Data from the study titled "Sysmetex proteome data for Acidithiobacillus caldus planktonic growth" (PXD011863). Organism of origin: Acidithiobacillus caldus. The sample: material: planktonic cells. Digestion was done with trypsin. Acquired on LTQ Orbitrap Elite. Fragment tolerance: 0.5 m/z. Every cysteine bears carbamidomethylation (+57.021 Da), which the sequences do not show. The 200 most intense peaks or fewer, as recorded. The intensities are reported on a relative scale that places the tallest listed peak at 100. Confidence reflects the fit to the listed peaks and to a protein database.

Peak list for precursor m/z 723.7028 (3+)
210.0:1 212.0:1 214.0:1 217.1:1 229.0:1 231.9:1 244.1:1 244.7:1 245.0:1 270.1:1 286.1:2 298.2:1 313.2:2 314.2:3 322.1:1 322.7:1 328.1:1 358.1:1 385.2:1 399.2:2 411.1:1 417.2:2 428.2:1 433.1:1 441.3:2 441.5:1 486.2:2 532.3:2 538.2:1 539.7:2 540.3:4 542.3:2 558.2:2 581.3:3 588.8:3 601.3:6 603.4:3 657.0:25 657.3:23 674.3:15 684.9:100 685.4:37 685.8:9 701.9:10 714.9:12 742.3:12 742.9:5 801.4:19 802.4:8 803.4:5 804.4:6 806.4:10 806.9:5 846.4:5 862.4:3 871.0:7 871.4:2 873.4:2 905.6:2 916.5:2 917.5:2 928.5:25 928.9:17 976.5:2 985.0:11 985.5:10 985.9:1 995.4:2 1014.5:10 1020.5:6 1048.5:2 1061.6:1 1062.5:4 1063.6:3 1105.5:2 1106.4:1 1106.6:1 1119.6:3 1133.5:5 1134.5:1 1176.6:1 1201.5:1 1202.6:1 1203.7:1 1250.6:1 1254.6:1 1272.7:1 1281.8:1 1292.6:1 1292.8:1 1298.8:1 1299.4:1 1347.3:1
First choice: SILDEQDPPPLSSFPGASRR
How sure: fairly high
Modified residues: none | Formula: C94H149N27O32 | Precursor mass error: +0.2 ppm | Matched intensity: 46% | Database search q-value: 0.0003 | From protein: DNA-directed RNA polymerase subunit omega (rpoZ, A0A1E7YNV3) | Protein positions: 61-80 | Organism: Acidithiobacillus caldus
Fragment matches:
b5-18: 540.3
b5: 558.2
y16(3+): 581.3
b11(2+): 603.4
y18(3+): 657.0
y13(2+): 684.9
y14(2+): 742.3
b7: 801.4
b7+i: 802.4
y15(2+): 806.4
y16(2+): 871.0
y17(2+): 928.5
y18(2+): 985.0